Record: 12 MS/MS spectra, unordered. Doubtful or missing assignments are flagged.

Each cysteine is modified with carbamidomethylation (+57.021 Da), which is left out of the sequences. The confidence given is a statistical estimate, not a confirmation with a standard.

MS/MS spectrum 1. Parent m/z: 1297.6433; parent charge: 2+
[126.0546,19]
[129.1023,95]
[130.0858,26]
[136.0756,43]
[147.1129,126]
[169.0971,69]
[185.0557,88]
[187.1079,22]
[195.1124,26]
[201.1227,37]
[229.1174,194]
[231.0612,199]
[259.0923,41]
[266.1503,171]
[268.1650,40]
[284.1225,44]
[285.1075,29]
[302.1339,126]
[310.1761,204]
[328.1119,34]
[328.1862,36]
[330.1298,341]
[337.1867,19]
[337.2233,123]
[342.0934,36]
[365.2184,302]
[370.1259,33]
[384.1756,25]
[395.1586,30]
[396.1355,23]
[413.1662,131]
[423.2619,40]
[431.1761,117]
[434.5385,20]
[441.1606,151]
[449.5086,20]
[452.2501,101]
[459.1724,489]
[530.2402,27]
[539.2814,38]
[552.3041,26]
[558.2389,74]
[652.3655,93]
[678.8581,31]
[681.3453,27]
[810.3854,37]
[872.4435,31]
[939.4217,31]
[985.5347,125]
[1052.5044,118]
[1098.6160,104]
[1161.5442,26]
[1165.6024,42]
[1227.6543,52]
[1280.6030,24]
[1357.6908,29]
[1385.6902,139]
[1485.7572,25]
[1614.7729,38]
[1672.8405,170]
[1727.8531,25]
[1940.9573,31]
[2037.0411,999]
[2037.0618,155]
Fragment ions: y1+ 147.1129, y2+ 310.1761, y3+ 423.2619, y4+ 552.3041, y5+ 681.3453, y6+ 810.3854, y7+ 939.4217, y8+ 1052.5044, y9+ 1165.6024, y11+ 1385.6902, y14+ 1672.8405, y18+ 2037.0411, b2+ 231.0612, b3+ 330.1298, b4+ 459.1724, b5+ 558.2389, y1-H2O+ 129.1023, y1-NH3+ 130.0858, b4-H2O+ 441.1606, a3+ 302.1339, a4+ 431.1761, PA internal 169.0971, VS internal 187.1079, PP internal 195.1124, SL internal 201.1227, VE internal 229.1174, EE internal 259.0923, PPA internal 266.1503, PAV internal 268.1650, VEV internal 328.1862, VPPA internal 365.2184, PPAVS internal 452.2501, PPAVSS internal 539.2814, imm(Y) 136.0756
Likeliest peptide: N(deam)DVEVPPAVSSLGYLLEEEELYK
Match probability: 0.98

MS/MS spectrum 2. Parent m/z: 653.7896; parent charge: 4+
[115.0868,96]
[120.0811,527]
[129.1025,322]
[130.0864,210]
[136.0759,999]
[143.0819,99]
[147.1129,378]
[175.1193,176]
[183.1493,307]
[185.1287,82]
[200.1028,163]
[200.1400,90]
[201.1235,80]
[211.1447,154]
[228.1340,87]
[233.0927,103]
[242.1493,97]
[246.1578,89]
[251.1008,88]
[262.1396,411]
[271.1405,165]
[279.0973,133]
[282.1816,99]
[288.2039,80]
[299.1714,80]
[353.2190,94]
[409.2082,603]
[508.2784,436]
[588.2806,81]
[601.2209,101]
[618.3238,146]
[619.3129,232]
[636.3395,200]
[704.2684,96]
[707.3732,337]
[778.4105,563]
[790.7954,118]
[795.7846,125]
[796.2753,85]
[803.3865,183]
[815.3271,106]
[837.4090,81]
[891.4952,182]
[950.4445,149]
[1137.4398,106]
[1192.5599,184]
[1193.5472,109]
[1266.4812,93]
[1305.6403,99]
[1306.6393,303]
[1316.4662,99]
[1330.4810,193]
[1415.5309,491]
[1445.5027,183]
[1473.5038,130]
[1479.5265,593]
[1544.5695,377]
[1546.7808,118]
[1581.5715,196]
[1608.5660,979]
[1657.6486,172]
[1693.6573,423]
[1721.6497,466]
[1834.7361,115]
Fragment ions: y1+ 147.1129, y2+ 262.1396, y3+ 409.2082, y4+ 508.2784, y5+ 636.3395, y6+ 707.3732, y7+ 778.4105, y8+ 891.4952, b2+ 279.0973, b12+ 1479.5265, b13+ 1608.5660, b14+ 1721.6497, b15+ 1834.7361, y1-H2O+ 129.1025, y1-NH3+ 130.0864, y5-H2O+ 618.3238, y5-NH3+ 619.3129, b12-CH4SO+ 1415.5309, b13-CH4SO+ 1544.5695, b14-CH4SO+ 1657.6486, a2+ 251.1008, a14+ 1693.6573, AA-CO internal 115.0868, AA internal 143.0819, IA internal 185.1287, AQ internal 200.1028, QV-CO internal 200.1400, QV internal 228.1340, AAQ internal 271.1405, AQV internal 299.1714, imm(F) 120.0811, imm(Y) 136.0759
Likeliest peptide: YDTNQDEVLTM(ox)DEIIAAQVFDK plus a calcium ion in place of two protons (+37.947 Da), site not determined
Match probability: 0.90

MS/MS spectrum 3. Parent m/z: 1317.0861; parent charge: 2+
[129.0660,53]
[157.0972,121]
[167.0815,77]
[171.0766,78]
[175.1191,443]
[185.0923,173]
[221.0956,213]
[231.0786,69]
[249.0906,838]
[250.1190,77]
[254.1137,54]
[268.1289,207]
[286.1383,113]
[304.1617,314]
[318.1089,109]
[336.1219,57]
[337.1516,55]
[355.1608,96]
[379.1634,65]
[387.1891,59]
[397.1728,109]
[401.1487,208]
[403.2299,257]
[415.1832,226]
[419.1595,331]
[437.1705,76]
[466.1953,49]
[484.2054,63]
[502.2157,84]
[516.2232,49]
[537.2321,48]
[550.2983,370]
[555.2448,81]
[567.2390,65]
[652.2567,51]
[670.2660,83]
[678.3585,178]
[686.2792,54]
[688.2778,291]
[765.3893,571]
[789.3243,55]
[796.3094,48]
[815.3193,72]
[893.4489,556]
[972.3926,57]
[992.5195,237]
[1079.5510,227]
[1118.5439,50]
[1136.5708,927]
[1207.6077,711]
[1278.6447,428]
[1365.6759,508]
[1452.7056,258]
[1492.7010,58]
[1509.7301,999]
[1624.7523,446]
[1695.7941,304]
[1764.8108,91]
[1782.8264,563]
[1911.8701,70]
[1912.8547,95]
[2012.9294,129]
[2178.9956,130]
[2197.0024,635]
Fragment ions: y1+ 175.1191, y2+ 304.1617, y3+ 403.2299, y4+ 550.2983, y5+ 678.3585, y6+ 765.3893, y7+ 893.4489, y8+ 992.5195, y9+ 1079.5510, y10+ 1136.5708, y11+ 1207.6077, y12+ 1278.6447, y13+ 1365.6759, y14+ 1452.7056, y15+ 1509.7301, y16+ 1624.7523, y17+ 1695.7941, y18+ 1782.8264, y19+ 1911.8701, y20+ 2012.9294, y22+ 2197.0024, b2+ 249.0906, b3+ 336.1219, b4+ 437.1705, y15-NH3+ 1492.7010, y18-H2O+ 1764.8108, y22-H2O+ 2178.9956, b2-CH4SO+ 185.0923, b2-H2O+ 231.0786, b3-H2O+ 318.1089, b4-H2O+ 419.1595, a2+ 221.0956, AG internal 129.0660, STP-H2O internal 268.1289, STP internal 286.1383, TSTP internal 387.1891, PSTE internal 415.1832, PSTES internal 502.2157
Likeliest peptide: M(ox)TSTPSTESAN(deam)GSSAAGSVQSQFVER
Match probability: 0.99

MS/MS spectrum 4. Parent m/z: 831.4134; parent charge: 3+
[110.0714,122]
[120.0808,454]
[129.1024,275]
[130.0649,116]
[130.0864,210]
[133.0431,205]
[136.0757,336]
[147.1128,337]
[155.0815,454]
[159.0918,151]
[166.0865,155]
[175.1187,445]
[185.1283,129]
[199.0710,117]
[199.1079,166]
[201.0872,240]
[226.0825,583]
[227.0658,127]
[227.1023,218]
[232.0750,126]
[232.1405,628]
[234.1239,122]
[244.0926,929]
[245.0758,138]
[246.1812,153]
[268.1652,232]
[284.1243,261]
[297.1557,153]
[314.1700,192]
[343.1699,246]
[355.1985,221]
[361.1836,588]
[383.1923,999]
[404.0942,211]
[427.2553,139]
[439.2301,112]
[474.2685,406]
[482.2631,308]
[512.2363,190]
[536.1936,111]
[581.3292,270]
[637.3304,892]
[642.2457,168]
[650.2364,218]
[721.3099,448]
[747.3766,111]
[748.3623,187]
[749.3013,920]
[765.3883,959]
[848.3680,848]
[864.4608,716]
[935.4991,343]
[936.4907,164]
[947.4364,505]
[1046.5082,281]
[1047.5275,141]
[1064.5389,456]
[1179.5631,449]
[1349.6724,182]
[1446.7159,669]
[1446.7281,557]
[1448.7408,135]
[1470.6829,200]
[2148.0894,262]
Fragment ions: y1+ 175.1187, y2+ 232.1405, y3+ 361.1836, y4+ 474.2685, y5+ 637.3304, y6+ 765.3883, y7+ 864.4608, y8+ 935.4991, y9+ 1064.5389, y10+ 1179.5631, y12+ 1349.6724, y13+ 1446.7281, b2+ 244.0926, b6+ 650.2364, b7+ 749.3013, b8+ 848.3680, b9+ 947.4364, b10+ 1046.5082, y3-H2O+ 343.1699, y6-H2O+ 747.3766, y6-NH3+ 748.3623, b2-H2O+ 226.0825, b2-NH3+ 227.0658, a7+ 721.3099, PG internal 155.0815, EA internal 201.0872, DE internal 245.0758, PGL internal 268.1652, PGLD internal 383.1923, PGLDE internal 512.2363, imm(Y) 136.0757
Likeliest peptide: ENVPEGVVVVPGLDEAVQYIEGR, carrying an aluminium ion in place of three protons (+23.958 Da) at an undetermined site
Match probability: 0.90

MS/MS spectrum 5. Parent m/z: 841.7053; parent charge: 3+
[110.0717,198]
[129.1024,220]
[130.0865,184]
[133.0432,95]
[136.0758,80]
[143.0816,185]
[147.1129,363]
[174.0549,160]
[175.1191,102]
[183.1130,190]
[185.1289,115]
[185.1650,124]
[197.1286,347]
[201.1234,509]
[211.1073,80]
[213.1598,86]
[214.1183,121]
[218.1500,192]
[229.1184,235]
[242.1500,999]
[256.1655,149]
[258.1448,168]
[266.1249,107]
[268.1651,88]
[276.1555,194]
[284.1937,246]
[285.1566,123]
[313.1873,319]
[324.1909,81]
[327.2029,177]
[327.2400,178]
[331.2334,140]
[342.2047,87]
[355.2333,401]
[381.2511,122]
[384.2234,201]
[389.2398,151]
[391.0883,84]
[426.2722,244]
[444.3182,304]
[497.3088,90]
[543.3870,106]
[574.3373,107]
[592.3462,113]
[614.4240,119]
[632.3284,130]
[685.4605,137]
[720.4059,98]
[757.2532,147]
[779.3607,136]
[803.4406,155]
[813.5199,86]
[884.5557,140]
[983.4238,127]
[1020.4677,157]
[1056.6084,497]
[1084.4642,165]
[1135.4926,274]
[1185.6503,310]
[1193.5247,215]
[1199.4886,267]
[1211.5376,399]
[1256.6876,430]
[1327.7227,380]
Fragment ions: y1+ 147.1129, y2+ 276.1555, y3+ 389.2398, y5+ 632.3284, y6+ 779.3607, y8+ 1084.4642, y9+ 1199.4886, b2+ 229.1184, b3+ 342.2047, b5+ 592.3462, b6+ 720.4059, b10+ 1211.5376, y1-H2O+ 129.1024, y1-NH3+ 130.0865, y2-H2O+ 258.1448, y8-CH4SO+ 1020.4677, y9-CH4SO+ 1135.4926, b2-H2O+ 211.1073, b3-H2O+ 324.1909, b5-H2O+ 574.3373, b7-H2O+ 803.4406, b10-H2O+ 1193.5247, a2+ 201.1234, imm(H) 110.0717, imm(C(cam)) 133.0432
Likeliest peptide: EVLLHQTCDDIDSW(diox)M(ox)NELEK
Match probability: 0.90

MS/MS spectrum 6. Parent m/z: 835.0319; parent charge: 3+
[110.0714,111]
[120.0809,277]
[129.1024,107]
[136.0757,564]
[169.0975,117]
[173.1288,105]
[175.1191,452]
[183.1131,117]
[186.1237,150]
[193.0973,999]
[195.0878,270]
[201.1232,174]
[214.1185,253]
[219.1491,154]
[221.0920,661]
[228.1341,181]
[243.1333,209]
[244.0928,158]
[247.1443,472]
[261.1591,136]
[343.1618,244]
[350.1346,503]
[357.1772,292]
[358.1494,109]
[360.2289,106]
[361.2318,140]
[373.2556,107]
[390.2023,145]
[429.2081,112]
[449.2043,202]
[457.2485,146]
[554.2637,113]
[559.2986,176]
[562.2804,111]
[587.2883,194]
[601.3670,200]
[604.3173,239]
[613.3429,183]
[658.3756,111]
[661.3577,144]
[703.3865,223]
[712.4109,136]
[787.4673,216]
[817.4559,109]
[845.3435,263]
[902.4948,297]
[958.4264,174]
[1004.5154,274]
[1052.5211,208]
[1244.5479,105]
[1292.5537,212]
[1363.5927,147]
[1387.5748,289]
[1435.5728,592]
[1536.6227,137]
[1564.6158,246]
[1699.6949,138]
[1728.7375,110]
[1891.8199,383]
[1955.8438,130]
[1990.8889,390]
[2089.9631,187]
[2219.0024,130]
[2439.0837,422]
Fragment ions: y1+ 175.1191, y4+ 562.2804, y5+ 661.3577, y8+ 1052.5211, y15+ 1955.8438, b2+ 221.0920, b3+ 350.1346, b4+ 449.2043, y15-CH4SO+ 1891.8199, y16-CH4SO+ 1990.8889, y17-CH4SO+ 2089.9631, y18-CH4SO+ 2219.0024, b12-CH4SO+ 1387.5748, a2+ 193.0973, imm(Y) 136.0757
Likeliest peptide: GYEVVYM(ox)TEPIDEYVVQQMR + a calcium ion in place of two protons (+37.947 Da) (site open)
Match probability: 0.40
Other contenders: something unlisted, probability 0.60

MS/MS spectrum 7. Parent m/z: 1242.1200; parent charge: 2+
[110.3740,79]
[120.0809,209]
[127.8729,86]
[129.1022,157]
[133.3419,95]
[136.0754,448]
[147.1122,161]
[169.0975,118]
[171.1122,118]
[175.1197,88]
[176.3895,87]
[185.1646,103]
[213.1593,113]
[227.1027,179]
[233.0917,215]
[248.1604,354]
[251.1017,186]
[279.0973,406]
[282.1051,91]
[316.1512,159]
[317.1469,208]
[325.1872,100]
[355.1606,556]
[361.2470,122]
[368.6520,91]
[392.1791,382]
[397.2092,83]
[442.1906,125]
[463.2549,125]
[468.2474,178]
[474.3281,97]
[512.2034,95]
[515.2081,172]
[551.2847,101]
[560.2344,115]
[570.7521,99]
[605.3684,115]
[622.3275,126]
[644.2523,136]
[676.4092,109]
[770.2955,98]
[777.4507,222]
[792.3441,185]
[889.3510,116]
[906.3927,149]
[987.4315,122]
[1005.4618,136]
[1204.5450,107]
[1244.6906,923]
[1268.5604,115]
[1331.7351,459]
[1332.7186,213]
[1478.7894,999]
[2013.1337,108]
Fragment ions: y1+ 147.1122, y2+ 248.1604, y3+ 361.2470, y4+ 474.3281, y5+ 605.3684, y6+ 676.4092, y7+ 777.4507, y11+ 1244.6906, y12+ 1331.7351, y13+ 1478.7894, b7+ 792.3441, b8+ 906.3927, b9+ 1005.4618, y1-H2O+ 129.1022, b8-NH3+ 889.3510, b9-H2O+ 987.4315, LG internal 171.1122, PE internal 227.1027, N(deam)Y-CO internal 251.1017, N(deam)Y internal 279.0973, PEQ internal 355.1606, N(deam)YL internal 392.1791, SPEQ internal 442.1906, PEQI internal 468.2474, imm(F) 120.0809, imm(Y) 136.0754
Likeliest peptide: VN(deam)YLGEDNVFSPEQITAMLLTK
Match probability: 0.85
Other contenders: VNYLGEDN(deam)VFSPEQITAMLLTK, probability 0.05
Localization is not certain.

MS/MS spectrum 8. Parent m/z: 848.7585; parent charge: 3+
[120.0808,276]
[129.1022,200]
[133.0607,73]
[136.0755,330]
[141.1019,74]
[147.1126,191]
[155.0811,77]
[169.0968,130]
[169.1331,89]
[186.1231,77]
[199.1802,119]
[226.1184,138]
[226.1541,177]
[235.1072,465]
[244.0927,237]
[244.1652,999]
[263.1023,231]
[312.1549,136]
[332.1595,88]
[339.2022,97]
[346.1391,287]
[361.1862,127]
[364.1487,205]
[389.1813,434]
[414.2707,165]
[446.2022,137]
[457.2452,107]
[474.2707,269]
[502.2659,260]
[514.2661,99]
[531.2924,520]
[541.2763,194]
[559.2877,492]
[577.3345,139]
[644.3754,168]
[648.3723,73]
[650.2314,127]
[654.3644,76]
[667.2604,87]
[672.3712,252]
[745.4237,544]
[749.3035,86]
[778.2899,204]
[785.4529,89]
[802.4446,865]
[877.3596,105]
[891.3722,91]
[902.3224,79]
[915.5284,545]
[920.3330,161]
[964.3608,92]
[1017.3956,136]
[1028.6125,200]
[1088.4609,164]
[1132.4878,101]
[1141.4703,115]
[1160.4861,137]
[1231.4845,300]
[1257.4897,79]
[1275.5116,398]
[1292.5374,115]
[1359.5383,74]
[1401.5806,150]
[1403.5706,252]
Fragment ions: y1+ 147.1126, y2+ 244.1652, y4+ 414.2707, y5+ 577.3345, y6+ 648.3723, y7+ 745.4237, y8+ 802.4446, y9+ 915.5284, y10+ 1028.6125, b2+ 263.1023, b3+ 364.1487, b8+ 964.3608, b10+ 1160.4861, b11+ 1275.5116, b12+ 1403.5706, y1-H2O+ 129.1022, y2-H2O+ 226.1541, b3-H2O+ 346.1391, b11-H2O+ 1257.4897, a2+ 235.1072, a10+ 1132.4878, PA-CO internal 141.1019, GP internal 155.0811, PA internal 169.0968, GPA internal 226.1184, DQ internal 244.0927, PVD internal 312.1549, PAY internal 332.1595, LGPA internal 339.2022, GPAY internal 389.1813, PAYGI internal 502.2659, imm(F) 120.0808, imm(Y) 136.0755
Likeliest peptide: DFTYVAQDPVDQLLLGPAYGIPK plus an aluminium ion in place of three protons (+23.958 Da), site not determined
Match probability: 0.90

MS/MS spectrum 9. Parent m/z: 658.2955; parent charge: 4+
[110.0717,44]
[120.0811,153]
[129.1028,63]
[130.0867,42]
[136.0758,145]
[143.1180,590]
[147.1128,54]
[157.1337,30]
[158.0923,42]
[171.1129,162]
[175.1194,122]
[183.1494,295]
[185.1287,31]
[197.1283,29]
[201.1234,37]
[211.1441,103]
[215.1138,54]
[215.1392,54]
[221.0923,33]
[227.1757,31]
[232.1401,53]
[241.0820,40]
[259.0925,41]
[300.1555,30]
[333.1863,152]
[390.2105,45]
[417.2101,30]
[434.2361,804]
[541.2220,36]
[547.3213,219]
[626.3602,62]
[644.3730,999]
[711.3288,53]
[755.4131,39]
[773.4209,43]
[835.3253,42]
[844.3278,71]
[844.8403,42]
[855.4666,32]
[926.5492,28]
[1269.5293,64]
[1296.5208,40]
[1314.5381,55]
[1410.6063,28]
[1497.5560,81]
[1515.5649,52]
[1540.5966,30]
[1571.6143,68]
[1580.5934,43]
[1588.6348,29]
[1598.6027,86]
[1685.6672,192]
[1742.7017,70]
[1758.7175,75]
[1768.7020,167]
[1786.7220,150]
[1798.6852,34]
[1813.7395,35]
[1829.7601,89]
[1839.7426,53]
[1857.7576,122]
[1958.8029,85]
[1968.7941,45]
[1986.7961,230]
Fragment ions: y1+ 175.1194, y2+ 232.1401, y3+ 333.1863, y4+ 434.2361, y5+ 547.3213, y6+ 644.3730, y7+ 773.4209, b2+ 171.1129, b3+ 300.1555, b13+ 1410.6063, b15+ 1685.6672, b16+ 1786.7220, b17+ 1857.7576, b18+ 1986.7961, y1-NH3+ 158.0923, y2-NH3+ 215.1138, y4-NH3+ 417.2101, y6-H2O+ 626.3602, y7-H2O+ 755.4131, b16-H2O+ 1768.7020, b17-H2O+ 1839.7426, b18-H2O+ 1968.7941, a2+ 143.1180, a16+ 1758.7175, a17+ 1829.7601, a18+ 1958.8029, PI-CO internal 183.1494, IT-H2O internal 197.1283, PI internal 211.1441, IT internal 215.1392, imm(F) 120.0811
Likeliest peptide: GIEEEDVSPGFVLCDTAEPITTGR, carrying a calcium ion in place of two protons (+37.947 Da) at an undetermined site
Match probability: 0.90

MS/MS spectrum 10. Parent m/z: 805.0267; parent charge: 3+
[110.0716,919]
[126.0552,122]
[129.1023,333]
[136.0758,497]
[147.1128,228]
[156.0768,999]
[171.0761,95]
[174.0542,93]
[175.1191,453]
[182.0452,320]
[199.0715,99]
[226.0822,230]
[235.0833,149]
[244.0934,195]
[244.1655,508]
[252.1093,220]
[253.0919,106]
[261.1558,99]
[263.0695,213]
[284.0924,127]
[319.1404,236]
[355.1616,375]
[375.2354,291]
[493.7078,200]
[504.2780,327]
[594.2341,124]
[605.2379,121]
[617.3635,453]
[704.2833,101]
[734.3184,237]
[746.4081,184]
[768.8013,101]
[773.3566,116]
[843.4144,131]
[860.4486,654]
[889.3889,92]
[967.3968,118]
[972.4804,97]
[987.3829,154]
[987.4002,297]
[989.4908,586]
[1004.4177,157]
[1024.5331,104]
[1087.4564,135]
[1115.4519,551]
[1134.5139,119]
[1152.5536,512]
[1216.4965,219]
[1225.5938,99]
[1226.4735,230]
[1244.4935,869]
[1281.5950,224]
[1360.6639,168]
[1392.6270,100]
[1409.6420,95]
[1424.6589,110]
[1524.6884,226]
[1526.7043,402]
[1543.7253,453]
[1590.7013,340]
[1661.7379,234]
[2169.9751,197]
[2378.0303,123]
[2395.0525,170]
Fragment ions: y1+ 175.1191, y3+ 375.2354, y4+ 504.2780, y5+ 617.3635, y6+ 746.4081, y7+ 860.4486, y8+ 989.4908, y9+ 1152.5536, y10+ 1281.5950, y11+ 1409.6420, y12+ 1524.6884, y13+ 1661.7379, y18+ 2169.9751, b2+ 244.0934, b8+ 889.3889, b9+ 1004.4177, y7-NH3+ 843.4144, y11-NH3+ 1392.6270, b2-H2O+ 226.0822, b7-H2O+ 734.3184, b9-NH3+ 987.3829, b9-H2O++ 493.7078, b10-NH3+ 1115.4519, b11-NH3+ 1244.4935, b12-NH3++ 704.2833, b13-NH3++ 768.8013, NH internal 252.1093, HD internal 253.0919, imm(H) 110.0716, imm(Y) 136.0758
Likeliest peptide: QN(deam)GVTNHHDQEYENELETVR
Match probability: 0.98

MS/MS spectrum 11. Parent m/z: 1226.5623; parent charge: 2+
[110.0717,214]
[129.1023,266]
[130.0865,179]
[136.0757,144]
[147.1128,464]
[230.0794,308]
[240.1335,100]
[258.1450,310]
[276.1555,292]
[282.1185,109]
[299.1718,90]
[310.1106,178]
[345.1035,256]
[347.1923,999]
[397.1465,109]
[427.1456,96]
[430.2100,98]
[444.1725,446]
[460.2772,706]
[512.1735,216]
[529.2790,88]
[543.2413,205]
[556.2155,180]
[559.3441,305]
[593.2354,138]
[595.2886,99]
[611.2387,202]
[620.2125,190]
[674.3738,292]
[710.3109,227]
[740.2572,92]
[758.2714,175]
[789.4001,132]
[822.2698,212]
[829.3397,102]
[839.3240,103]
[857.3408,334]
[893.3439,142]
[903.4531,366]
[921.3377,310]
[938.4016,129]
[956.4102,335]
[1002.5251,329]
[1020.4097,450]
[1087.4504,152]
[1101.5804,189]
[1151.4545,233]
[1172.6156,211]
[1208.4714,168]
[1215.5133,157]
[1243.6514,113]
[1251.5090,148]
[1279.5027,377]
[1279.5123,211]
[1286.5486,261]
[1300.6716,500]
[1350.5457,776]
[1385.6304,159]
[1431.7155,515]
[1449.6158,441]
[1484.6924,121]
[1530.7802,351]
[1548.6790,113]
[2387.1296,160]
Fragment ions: y1+ 147.1128, y2+ 276.1555, y3+ 347.1923, y4+ 460.2772, y5+ 559.3441, y6+ 674.3738, y7+ 789.4001, y10+ 1101.5804, y11+ 1172.6156, y12+ 1243.6514, y13+ 1300.6716, y14+ 1431.7155, y15+ 1530.7802, b5+ 620.2125, b7+ 822.2698, b8+ 921.3377, b9+ 1020.4097, b10+ 1151.4545, b11+ 1208.4714, b12+ 1279.5123, b13+ 1350.5457, b14+ 1449.6158, b15+ 1548.6790, y1-H2O+ 129.1023, y1-NH3+ 130.0865, y2-H2O+ 258.1450, b5-CH4SO+ 556.2155, b7-CH4SO+ 758.2714, b8-CH4SO+ 857.3408, b9-CH4SO+ 956.4102, b10-CH4SO+ 1087.4504, b12-CH4SO+ 1215.5133, b13-CH4SO+ 1286.5486, b15-CH4SO+ 1484.6924, a8+ 893.3439, a12+ 1251.5090, ND internal 230.0794, GHS internal 282.1185, GAAV internal 299.1718, NDD internal 345.1035, N(deam)GHS internal 397.1465, VNDD internal 444.1725, imm(H) 110.0717, imm(Y) 136.0757
Likeliest peptide: YM(ox)N(deam)GHSDVVMGAAVVNDDVIAEK isolated at M+1
Match probability: 0.90

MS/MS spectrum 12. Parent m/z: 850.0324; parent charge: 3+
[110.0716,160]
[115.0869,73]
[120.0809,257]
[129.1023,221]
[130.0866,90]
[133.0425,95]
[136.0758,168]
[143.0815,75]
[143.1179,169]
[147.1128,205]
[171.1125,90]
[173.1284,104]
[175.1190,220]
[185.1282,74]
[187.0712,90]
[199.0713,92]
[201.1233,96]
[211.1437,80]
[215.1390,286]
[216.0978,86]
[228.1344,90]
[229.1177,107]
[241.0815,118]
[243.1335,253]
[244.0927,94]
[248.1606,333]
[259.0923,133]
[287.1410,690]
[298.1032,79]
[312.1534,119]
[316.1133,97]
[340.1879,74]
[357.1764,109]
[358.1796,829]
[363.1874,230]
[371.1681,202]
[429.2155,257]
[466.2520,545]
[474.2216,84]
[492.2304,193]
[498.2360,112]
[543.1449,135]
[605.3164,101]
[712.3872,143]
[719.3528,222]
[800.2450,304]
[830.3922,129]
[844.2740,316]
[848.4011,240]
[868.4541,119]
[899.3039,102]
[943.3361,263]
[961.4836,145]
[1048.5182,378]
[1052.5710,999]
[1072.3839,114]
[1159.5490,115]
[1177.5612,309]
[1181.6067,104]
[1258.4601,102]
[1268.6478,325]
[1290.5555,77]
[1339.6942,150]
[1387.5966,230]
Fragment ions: y1+ 147.1128, y2+ 248.1606, y3+ 363.1874, y4+ 492.2304, y5+ 605.3164, y6+ 719.3528, y7+ 848.4011, y8+ 961.4836, y9+ 1048.5182, y10+ 1177.5612, b2+ 143.0815, b8+ 844.2740, b9+ 943.3361, b10+ 1072.3839, y1-H2O+ 129.1023, y1-NH3+ 130.0866, y4-H2O+ 474.2216, y7-H2O+ 830.3922, y10-H2O+ 1159.5490, a2+ 115.0869, EEG-H2O internal 298.1032, EEG internal 316.1133, EQV internal 357.1764
Likeliest peptide: AAM(ox)GTDEQVEEGIESIENLEDTK + an aluminium ion in place of three protons (+23.958 Da) (site open)
Match probability: 0.90

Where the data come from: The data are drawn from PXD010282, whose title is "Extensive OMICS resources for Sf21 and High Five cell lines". The study's record names Spodoptera frugiperda and Trichoplusia ni. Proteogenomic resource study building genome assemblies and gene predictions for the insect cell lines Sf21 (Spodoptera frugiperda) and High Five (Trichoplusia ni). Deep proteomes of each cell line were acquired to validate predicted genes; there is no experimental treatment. Cleaved with trypsin. Charge deconvolution was applied to those fragments whose charge was readable.